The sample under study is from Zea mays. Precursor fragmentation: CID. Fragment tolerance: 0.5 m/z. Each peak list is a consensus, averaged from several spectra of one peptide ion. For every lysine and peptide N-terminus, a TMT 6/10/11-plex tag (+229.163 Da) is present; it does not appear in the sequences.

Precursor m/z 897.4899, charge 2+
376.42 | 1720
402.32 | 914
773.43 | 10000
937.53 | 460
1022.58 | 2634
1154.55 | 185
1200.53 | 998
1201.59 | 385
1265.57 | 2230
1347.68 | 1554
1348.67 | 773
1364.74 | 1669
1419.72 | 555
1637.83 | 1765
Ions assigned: y1 (376.42), a2 (402.32), b5 (773.43), b8 (1200.53), b8 isotope (1201.59), y8 (1265.57), b9 (1347.68), b9 isotope (1348.67), y9 (1364.74)
Leading candidate: SIVEDYTYFAK
Probability: 99%
Alternatives: none in contention
Formula: C79[13C]8H130N14[15N]2O24 | Calculated mass: 1792.9653 Da | Intensity explained: 78% | Taxon: Zea mays | Residues the ladder does not order: S1-I2, E4-D5, Y6-Y8